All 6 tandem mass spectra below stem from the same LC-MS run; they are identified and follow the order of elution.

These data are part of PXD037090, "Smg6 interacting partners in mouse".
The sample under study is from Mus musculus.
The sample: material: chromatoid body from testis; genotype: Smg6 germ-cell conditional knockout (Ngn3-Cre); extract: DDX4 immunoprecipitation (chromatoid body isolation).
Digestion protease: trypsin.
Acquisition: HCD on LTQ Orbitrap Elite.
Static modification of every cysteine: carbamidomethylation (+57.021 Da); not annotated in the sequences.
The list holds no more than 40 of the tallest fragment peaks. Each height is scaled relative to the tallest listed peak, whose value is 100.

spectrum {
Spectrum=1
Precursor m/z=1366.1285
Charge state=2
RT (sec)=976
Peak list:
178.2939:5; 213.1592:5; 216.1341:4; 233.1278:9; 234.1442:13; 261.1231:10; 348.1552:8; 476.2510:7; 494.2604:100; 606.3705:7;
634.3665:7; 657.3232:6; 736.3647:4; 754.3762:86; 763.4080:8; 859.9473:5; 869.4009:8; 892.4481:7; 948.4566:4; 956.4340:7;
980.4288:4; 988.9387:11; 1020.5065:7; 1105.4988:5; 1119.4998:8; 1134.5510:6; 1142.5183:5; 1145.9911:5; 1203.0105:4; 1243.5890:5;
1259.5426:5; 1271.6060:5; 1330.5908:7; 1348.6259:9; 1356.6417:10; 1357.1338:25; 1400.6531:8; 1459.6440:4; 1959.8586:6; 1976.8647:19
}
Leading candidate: IVLNGHEEQNHESTWSDPYPYSK with an M+1 precursor
Assignment confidence: 99%
Calculated monoisotopic mass: 2729.2358 Da | Backbone bonds with an ion: 17 of 22 | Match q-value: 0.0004
Explained peaks:
y4 494.26
y6 754.38
b17 1976.86
y2 234.14
b17 2+ 988.94
internal PY 261.12
internal PY-CO 233.13
b7 763.41
b12 1400.65
internal PYS 348.16
y7 869.40
b9 1020.51
b6 634.37
y4-H2O 476.25
y8 956.43
a6 606.37
y11 1330.59
b8 892.45
y5 657.32
b10 1134.55
b17-NH3 1959.86
y19 2+ 1145.99
y21 2+ 1259.54
b11 1271.61
b2 213.16
y9 1142.52
y12 1459.64
b17-NH3 2+ 980.43
y20 2+ 1203.01
y6-H2O 736.36
y2-H2O 216.13

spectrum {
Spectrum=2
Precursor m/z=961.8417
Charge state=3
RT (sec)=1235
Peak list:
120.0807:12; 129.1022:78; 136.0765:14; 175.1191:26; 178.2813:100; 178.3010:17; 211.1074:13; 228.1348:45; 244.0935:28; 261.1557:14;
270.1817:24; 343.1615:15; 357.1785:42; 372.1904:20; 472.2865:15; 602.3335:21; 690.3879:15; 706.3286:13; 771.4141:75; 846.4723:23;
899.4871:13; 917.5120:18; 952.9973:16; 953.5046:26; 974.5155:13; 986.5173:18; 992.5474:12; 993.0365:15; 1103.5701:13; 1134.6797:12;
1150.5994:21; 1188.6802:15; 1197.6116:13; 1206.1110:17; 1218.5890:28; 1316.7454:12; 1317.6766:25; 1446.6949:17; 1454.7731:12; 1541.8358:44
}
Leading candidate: INEVQTDVSVDTKHQTLQGVAFPISR with an M+1 precursor
Assignment confidence: 90%
Calculated monoisotopic mass: 2881.4934 Da | Backbone bonds with an ion: 10 of 25 | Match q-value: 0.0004
Explained peaks:
b2 228.13
b3 357.18
y1 175.12
y8 846.47
y5-NH3 602.33
b22 2+ 1206.11
y4 472.29
y11 1188.68
internal NEV 343.16
y6 690.39
b22-NH3 2+ 1197.61
y16 2+ 899.49
b2-NH3 211.11
y18 2+ 992.55
imm F 120.08
y12 1316.75

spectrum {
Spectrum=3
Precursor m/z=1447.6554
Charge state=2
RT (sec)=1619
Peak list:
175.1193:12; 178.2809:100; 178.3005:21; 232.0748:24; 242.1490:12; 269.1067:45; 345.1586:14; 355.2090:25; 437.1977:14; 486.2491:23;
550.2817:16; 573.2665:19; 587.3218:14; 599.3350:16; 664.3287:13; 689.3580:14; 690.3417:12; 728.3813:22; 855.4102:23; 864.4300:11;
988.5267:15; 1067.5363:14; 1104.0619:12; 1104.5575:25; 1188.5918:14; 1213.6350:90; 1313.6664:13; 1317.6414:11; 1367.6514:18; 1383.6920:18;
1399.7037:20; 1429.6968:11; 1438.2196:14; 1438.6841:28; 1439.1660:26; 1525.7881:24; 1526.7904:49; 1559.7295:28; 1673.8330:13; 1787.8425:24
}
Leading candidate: ACIENGTSCIDICGEPQFLELMHAK with an M+1 precursor
Assignment confidence: 90%
Calculated monoisotopic mass: 2892.2915 Da | Backbone bonds with an ion: 11 of 24 | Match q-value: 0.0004
Explained peaks:
y10 1213.64
y13 1559.73
y3 355.21
y15 1787.84
b2 232.07
y4 486.25
y6 728.38
y12 1399.70
y5 599.34
y8 988.53
b3 345.16

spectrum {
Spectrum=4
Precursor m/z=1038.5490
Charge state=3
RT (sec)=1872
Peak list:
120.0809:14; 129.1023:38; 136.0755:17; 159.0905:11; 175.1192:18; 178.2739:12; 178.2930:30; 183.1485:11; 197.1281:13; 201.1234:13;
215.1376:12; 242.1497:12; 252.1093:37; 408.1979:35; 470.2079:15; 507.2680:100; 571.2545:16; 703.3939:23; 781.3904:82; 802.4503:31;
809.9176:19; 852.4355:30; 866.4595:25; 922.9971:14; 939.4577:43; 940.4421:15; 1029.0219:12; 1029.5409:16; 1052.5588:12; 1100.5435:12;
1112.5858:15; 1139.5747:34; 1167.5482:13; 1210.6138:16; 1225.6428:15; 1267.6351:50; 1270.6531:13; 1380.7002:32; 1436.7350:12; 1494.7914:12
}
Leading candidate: HNGVVPVVKELMGEEILGASLSAPLTCYK with an M+2 precursor
Assignment confidence: 99%
Calculated monoisotopic mass: 3110.6144 Da | Backbone bonds with an ion: 15 of 28 | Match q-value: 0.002
Explained peaks:
b5 507.27
y6 781.39
y12 1267.64
y8 939.46
y1-H2O 129.10
b2 252.11
b4 408.20
y10 1139.57
b8 802.45
y7 852.44
b16 2+ 866.46
b7 703.39
b15 2+ 809.92
imm Y 136.08
y11 1210.61
y4 571.25
y3 470.21
b17 2+ 923.00
internal VP 197.13
internal SL 201.12
internal LT 215.14
internal LGA 242.15

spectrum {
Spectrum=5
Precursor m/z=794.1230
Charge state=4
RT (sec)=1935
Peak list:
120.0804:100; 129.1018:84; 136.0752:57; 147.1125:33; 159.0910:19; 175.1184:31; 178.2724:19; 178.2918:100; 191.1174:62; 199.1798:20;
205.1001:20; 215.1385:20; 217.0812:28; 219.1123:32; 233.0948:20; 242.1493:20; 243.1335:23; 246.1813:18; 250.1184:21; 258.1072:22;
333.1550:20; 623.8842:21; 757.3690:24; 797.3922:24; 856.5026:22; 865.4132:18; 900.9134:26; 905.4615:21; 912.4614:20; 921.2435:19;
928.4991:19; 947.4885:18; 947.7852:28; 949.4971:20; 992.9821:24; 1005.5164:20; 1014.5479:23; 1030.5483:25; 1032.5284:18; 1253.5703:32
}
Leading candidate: AFNYIEEKYDVSEAFISMTHMYQEVK with an M+1 precursor
Assignment confidence: 90%
Calculated monoisotopic mass: 3171.4569 Da | Backbone bonds with an ion: 8 of 25 | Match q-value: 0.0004
Explained peaks:
imm F 120.08
y1-H2O 129.10
a2 191.12
imm Y 136.08
y1 147.11
b2 219.11
y10 1253.57
y15 2+ 900.91
y12 2+ 757.37
y6 797.39
b3 333.16
y2 246.18

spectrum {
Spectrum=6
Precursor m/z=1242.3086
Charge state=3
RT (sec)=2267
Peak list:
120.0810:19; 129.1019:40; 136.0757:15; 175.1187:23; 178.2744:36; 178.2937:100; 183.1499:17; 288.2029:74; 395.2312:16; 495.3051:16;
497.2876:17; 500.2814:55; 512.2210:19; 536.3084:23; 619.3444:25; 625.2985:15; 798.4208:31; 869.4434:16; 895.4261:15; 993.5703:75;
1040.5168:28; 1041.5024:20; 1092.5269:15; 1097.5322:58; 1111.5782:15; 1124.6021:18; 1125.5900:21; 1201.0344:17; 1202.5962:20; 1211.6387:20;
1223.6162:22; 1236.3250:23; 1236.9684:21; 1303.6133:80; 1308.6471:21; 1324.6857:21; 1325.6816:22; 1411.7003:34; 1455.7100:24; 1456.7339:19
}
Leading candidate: VSVHCPVFDYVPPDLITLFISNIGGNAPSYIYR with an M+1 precursor
Assignment confidence: 90%
Calculated monoisotopic mass: 3722.8807 Da | Backbone bonds with an ion: 9 of 32 | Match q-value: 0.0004
Explained peaks:
b11 1303.61
y10 1097.53
y13 1411.70
y6 798.42
y9 1040.52
y1 175.12
internal PPDLI 536.31
y12 M+1 1325.68
y12 1324.69
b9 1041.50
imm F 120.08
y7 869.44
imm Y 136.08